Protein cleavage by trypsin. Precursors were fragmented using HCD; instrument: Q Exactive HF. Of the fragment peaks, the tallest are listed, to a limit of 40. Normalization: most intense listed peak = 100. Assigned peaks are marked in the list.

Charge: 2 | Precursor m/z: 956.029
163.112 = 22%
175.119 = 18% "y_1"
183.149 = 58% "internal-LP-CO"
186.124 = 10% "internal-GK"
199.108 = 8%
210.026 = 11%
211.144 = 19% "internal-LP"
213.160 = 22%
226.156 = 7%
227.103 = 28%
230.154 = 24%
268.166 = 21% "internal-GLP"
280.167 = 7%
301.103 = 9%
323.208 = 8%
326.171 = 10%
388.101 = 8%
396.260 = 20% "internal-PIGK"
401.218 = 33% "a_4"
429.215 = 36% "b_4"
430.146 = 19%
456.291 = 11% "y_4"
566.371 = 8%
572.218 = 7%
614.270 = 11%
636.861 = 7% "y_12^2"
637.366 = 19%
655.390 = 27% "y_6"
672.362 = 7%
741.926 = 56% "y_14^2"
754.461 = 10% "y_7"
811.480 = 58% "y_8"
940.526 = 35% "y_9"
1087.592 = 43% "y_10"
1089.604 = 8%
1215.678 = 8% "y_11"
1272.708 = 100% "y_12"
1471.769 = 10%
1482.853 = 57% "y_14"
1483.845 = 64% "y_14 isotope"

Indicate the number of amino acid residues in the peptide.
Peptide length = 18 residues.

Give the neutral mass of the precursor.
Multiplying (m/z − 1.00728) by 2 gives a neutral mass of 1910.043 Da.

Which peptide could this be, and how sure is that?
1) (pyro)-QFGLPIGKFEGVQAPLAR	99%

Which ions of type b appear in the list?
b4.